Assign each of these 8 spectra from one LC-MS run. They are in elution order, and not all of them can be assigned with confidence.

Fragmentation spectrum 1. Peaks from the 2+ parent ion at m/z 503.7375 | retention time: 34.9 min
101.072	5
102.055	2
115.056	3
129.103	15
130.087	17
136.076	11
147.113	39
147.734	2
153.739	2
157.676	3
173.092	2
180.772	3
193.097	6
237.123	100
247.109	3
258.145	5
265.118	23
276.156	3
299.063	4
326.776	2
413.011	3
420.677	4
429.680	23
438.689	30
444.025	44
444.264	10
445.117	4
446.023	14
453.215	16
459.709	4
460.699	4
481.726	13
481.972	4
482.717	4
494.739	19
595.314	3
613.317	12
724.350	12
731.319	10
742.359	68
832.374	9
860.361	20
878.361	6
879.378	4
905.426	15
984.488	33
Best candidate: TYETTLEK plus a sodium ion in place of a proton (+21.982 Da), site not determined (good, 90%)
Peaks accounted for:
101.072	5	none
102.055	2	E immonium
115.056	3	none
129.103	15	y1-H2O
130.087	17	y1-NH3
136.076	11	Y immonium
147.113	39	y1
147.734	2	none
153.739	2	none
157.676	3	none
173.092	2	none
180.772	3	none
193.097	6	none
237.123	100	a2
247.109	3	b2-H2O
258.145	5	y2-H2O
265.118	23	b2
276.156	3	y2
299.063	4	none
326.776	2	none
413.011	3	none
420.677	4	none
429.680	23	none
438.689	30	none
444.025	44	none
444.264	10	none
445.117	4	none
446.023	14	none
453.215	16	y7^2
459.709	4	none
460.699	4	none
481.726	13	none
481.972	4	none
482.717	4	none
494.739	19	p-H2O^2
595.314	3	none
613.317	12	none
724.350	12	y6-H2O
731.319	10	b6
742.359	68	y6
832.374	9	a7
860.361	20	b7
878.361	6	none
879.378	4	none
905.426	15	y7
984.488	33	none

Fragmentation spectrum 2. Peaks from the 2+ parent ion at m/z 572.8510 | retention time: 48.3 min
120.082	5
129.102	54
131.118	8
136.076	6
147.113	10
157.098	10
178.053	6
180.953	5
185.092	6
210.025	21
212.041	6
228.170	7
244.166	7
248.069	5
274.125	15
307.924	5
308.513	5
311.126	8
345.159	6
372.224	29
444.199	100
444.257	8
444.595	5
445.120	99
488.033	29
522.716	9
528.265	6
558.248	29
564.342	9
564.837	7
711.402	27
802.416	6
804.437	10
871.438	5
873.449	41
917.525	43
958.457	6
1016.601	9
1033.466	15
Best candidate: KVLTSLGDAIK (fair, 80%)
Peaks accounted for:
120.082	5	none
129.102	54	y1-H2O
131.118	8	none
136.076	6	none
147.113	10	y1
157.098	10	none
178.053	6	none
180.953	5	none
185.092	6	none
210.025	21	none
212.041	6	none
228.170	7	b2
244.166	7	none
248.069	5	none
274.125	15	none
307.924	5	none
308.513	5	none
311.126	8	none
345.159	6	none
372.224	29	none
444.199	100	none
444.257	8	none
444.595	5	none
445.120	99	none
488.033	29	none
522.716	9	none
528.265	6	none
558.248	29	none
564.342	9	p-NH3^2
564.837	7	none
711.402	27	none
802.416	6	none
804.437	10	y8
871.438	5	none
873.449	41	none
917.525	43	y9
958.457	6	none
1016.601	9	y10
1033.466	15	none

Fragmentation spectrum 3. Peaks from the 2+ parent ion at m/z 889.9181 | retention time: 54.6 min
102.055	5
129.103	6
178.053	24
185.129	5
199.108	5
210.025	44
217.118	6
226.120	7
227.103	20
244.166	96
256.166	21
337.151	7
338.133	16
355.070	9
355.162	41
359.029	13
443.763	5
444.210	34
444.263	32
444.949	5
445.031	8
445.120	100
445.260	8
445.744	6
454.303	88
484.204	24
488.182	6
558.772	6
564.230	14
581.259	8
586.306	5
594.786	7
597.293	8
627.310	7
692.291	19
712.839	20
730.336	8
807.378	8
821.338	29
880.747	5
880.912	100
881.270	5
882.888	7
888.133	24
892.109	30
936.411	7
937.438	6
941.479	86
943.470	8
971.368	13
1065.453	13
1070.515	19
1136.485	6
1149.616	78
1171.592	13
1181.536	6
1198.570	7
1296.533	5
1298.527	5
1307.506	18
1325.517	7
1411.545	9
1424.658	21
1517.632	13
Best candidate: QPEPEQEPGMSDPLPK (good, 90%)
Peaks accounted for:
102.055	5	E immonium
129.103	6	y1-H2O
178.053	24	none
185.129	5	none
199.108	5	int(PE-CO)
210.025	44	none
217.118	6	none
226.120	7	b2
227.103	20	int(PE)
244.166	96	y2
256.166	21	none
337.151	7	b3-H2O
338.133	16	b3-NH3
355.070	9	none
355.162	41	b3
359.029	13	none
443.763	5	none
444.210	34	none
444.263	32	none
444.949	5	none
445.031	8	none
445.120	100	none
445.260	8	none
445.744	6	none
454.303	88	y4
484.204	24	int(EPEQ)
488.182	6	int(PGMSD)
558.772	6	none
564.230	14	b5-NH3
581.259	8	b5
586.306	5	none
594.786	7	none
597.293	8	none
627.310	7	none
692.291	19	b6-NH3
712.839	20	y13^2
730.336	8	none
807.378	8	none
821.338	29	b7-NH3
880.747	5	none
880.912	100	p-H2O^2
881.270	5	none
882.888	7	none
888.133	24	none
892.109	30	none
936.411	7	none
937.438	6	none
941.479	86	y9
943.470	8	none
971.368	13	none
1065.453	13	none
1070.515	19	y10
1136.485	6	none
1149.616	78	none
1171.592	13	none
1181.536	6	y11-NH3
1198.570	7	y11
1296.533	5	none
1298.527	5	none
1307.506	18	b12-H2O
1325.517	7	b12
1411.545	9	none
1424.658	21	y13
1517.632	13	b14-H2O

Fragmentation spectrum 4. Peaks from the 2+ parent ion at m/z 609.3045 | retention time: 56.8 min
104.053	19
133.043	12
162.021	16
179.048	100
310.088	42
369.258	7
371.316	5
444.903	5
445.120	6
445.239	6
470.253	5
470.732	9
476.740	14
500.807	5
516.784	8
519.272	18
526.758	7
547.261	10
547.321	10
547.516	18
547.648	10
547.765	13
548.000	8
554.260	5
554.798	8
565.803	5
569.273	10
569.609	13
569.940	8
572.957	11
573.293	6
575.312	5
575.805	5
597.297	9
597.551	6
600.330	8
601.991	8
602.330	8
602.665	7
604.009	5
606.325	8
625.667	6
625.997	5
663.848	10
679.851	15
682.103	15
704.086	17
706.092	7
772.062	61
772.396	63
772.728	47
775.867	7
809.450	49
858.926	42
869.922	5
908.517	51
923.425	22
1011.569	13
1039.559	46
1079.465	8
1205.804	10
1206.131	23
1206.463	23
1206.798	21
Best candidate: LVRPEVDVMC(+57.02) (fair, 65%)
Peaks accounted for:
104.053	19	M immonium
133.043	12	C(cam) immonium
162.021	16	none
179.048	100	y1
310.088	42	y2
369.258	7	b3
371.316	5	none
444.903	5	none
445.120	6	none
445.239	6	none
470.253	5	none
470.732	9	none
476.740	14	none
500.807	5	none
516.784	8	none
519.272	18	none
526.758	7	none
547.261	10	none
547.321	10	none
547.516	18	none
547.648	10	none
547.765	13	none
548.000	8	none
554.260	5	none
554.798	8	none
565.803	5	none
569.273	10	none
569.609	13	none
569.940	8	none
572.957	11	none
573.293	6	none
575.312	5	none
575.805	5	none
597.297	9	none
597.551	6	none
600.330	8	none
601.991	8	none
602.330	8	none
602.665	7	none
604.009	5	none
606.325	8	none
625.667	6	none
625.997	5	none
663.848	10	none
679.851	15	none
682.103	15	none
704.086	17	none
706.092	7	none
772.062	61	none
772.396	63	none
772.728	47	none
775.867	7	none
809.450	49	b7
858.926	42	none
869.922	5	none
908.517	51	b8
923.425	22	none
1011.569	13	a9
1039.559	46	b9
1079.465	8	none
1205.804	10	none
1206.131	23	none
1206.463	23	none
1206.798	21	none

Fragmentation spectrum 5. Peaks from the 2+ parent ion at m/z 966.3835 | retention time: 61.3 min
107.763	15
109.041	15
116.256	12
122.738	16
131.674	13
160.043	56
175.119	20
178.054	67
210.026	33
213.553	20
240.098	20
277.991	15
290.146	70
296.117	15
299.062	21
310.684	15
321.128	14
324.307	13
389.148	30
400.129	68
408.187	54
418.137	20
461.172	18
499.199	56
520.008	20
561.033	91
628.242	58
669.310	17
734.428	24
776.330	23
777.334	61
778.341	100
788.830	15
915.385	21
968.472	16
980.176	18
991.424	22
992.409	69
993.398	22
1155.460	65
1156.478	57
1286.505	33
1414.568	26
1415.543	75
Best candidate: EQC(+57.02)VEMYTDGQWN(+0.98)DR (good, 95%)
Peaks accounted for:
107.763	15	none
109.041	15	none
116.256	12	none
122.738	16	none
131.674	13	none
160.043	56	none
175.119	20	y1
178.054	67	none
210.026	33	none
213.553	20	none
240.098	20	b2-H2O
277.991	15	none
290.146	70	y2
296.117	15	none
299.062	21	none
310.684	15	none
321.128	14	none
324.307	13	none
389.148	30	int(C(+57.02)VE)
400.129	68	b3-H2O
408.187	54	none
418.137	20	b3
461.172	18	none
499.199	56	b4-H2O
520.008	20	none
561.033	91	none
628.242	58	b5-H2O
669.310	17	none
734.428	24	none
776.330	23	y6
777.334	61	none
778.341	100	none
788.830	15	none
915.385	21	none
968.472	16	none
980.176	18	none
991.424	22	none
992.409	69	y8
993.398	22	none
1155.460	65	y9
1156.478	57	none
1286.505	33	y10
1414.568	26	none
1415.543	75	y11

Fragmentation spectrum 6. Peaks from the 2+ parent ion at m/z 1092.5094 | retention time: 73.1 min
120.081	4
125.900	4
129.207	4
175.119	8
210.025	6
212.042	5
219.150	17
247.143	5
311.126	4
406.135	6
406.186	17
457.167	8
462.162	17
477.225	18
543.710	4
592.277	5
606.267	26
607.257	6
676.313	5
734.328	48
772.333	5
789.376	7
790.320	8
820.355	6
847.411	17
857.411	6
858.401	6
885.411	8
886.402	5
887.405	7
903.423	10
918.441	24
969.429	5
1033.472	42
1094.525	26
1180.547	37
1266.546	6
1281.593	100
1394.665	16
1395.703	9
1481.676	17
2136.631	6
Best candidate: VFSSNGQ(-17.03)SITFDAIQEAC(+57.02)AR (tentative, 60%); VFSSN(-17.03)GQSITFDAIQEAC(+57.02)AR (speculative, 10%)
The doubt is over which residue is modified.
Peaks accounted for, taking the likeliest candidate:
120.081	4	F immonium
125.900	4	none
129.207	4	none
175.119	8	y1
210.025	6	none
212.042	5	none
219.150	17	a2
247.143	5	b2
311.126	4	none
406.135	6	none
406.186	17	y3
457.167	8	none
462.162	17	none
477.225	18	y4
543.710	4	none
592.277	5	b6
606.267	26	y5
607.257	6	none
676.313	5	none
734.328	48	y6
772.333	5	b8-H2O
789.376	7	none
790.320	8	none
820.355	6	none
847.411	17	y7
857.411	6	none
858.401	6	none
885.411	8	b9-H2O
886.402	5	b9-NH3
887.405	7	none
903.423	10	b9
918.441	24	y8
969.429	5	y18^2
1033.472	42	y9
1094.525	26	none
1180.547	37	y10
1266.546	6	b12
1281.593	100	y11
1394.665	16	y12
1395.703	9	none
1481.676	17	none
2136.631	6	none

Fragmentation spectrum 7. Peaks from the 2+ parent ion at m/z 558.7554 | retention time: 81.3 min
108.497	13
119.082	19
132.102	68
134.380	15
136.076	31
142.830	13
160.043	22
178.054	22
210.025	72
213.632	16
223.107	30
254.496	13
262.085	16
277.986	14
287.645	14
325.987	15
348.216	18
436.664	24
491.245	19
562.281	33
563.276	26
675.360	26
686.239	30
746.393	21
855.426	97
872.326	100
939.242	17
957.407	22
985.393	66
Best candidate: TC(+57.02)SVSEWII with a sodium ion in place of a proton (+21.982 Da); the site is not settled (good, 90%)
Peaks accounted for:
108.497	13	none
119.082	19	none
132.102	68	y1
134.380	15	none
136.076	31	none
142.830	13	none
160.043	22	none
178.054	22	none
210.025	72	none
213.632	16	none
223.107	30	none
254.496	13	none
262.085	16	b2
277.986	14	none
287.645	14	none
325.987	15	none
348.216	18	none
436.664	24	none
491.245	19	none
562.281	33	none
563.276	26	none
675.360	26	none
686.239	30	b6
746.393	21	none
855.426	97	y7
872.326	100	b7
939.242	17	none
957.407	22	a8
985.393	66	b8

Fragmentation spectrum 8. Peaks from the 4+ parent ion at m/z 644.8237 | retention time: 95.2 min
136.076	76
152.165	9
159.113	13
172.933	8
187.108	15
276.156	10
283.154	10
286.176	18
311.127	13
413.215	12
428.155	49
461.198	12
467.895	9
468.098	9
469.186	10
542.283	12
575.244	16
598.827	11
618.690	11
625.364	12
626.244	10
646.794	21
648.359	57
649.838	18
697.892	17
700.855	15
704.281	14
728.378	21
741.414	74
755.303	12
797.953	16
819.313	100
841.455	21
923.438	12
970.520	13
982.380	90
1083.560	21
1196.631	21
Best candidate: RM(+15.99)PCAEDYLSVVLNQLCVLHEK (good, 90%); RMP(+15.99)CAEDYLSVVLNQLCVLHEK (speculative, 10%)
The doubt is over which residue is modified.
Peaks accounted for, taking the likeliest candidate:
136.076	76	Y immonium
152.165	9	none
159.113	13	int(SV-CO)
172.933	8	none
187.108	15	int(SV)
276.156	10	y2
283.154	10	none
286.176	18	int(SVV)
311.127	13	none
413.215	12	y3
428.155	49	none
461.198	12	none
467.895	9	none
468.098	9	none
469.186	10	none
542.283	12	y9^2
575.244	16	b5
598.827	11	y10^2
618.690	11	none
625.364	12	y5
626.244	10	none
646.794	21	none
648.359	57	y11^2
649.838	18	none
697.892	17	y12^2
700.855	15	none
704.281	14	b6
728.378	21	y6
741.414	74	y13^2
755.303	12	none
797.953	16	y14^2
819.313	100	b7
841.455	21	y7
923.438	12	none
970.520	13	none
982.380	90	b8
1083.560	21	y9
1196.631	21	y10

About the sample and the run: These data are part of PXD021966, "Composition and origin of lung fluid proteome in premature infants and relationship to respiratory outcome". Source species: Homo sapiens. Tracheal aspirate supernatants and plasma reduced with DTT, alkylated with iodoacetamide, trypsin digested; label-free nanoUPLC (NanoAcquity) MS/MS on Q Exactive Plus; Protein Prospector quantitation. Experimental condition: material: tracheal aspirate; clinical group: intubated premature infant with lung injury. The digesting enzyme was trypsin. Ions fragmented via HCD.